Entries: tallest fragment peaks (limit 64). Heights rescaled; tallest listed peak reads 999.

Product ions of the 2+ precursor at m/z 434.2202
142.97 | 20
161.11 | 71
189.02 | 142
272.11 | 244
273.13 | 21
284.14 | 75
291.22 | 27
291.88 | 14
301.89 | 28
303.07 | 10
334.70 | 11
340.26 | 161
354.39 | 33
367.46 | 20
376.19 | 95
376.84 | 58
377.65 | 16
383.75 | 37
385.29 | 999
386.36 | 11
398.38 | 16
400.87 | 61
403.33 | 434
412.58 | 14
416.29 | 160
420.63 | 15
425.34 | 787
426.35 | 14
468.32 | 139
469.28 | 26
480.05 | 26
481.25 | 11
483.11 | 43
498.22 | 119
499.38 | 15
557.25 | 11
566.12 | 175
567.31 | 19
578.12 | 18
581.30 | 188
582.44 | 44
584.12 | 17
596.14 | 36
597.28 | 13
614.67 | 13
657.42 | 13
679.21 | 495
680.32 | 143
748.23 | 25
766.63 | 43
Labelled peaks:
272.11 → y2
566.12 → y4
679.21 → y5
340.26 → y5++
383.75 → y6++
189.02 → b2
483.11 → b4
596.14 → b5
468.32 → y4-H3PO4
581.30 → y5-H3PO4
291.22 → y5-H3PO4++
748.23 → y6-H2O
284.14 → b3-H2O
498.22 → b5-H3PO4
161.11 → a2
425.34 → p-H2O++
469.28 → y4-H3PO4 iso1
499.38 → b5-H3PO4 iso1
567.31 → y4 iso1
582.44 → y5-H3PO4 iso1
597.28 → b5 iso1
680.32 → y5 iso1
Leading candidate: TSLT(+79.97)LPR, probability 0.99
Chemical formula: C34H63N10O14P; Calculated monoisotopic mass: 866.4263 Da; Error: -0.5 ppm; Intensity explained: 58%; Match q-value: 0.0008; Organism: Mus musculus; Stretches of unproven order: P6-R7

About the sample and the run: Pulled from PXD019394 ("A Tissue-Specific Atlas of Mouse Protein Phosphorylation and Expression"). The sample originates from Mus musculus. Enzyme used for proteolysis: trypsin. Instrument: LTQ Orbitrap, CID. Fragment m/z values are accurate only to about 0.5.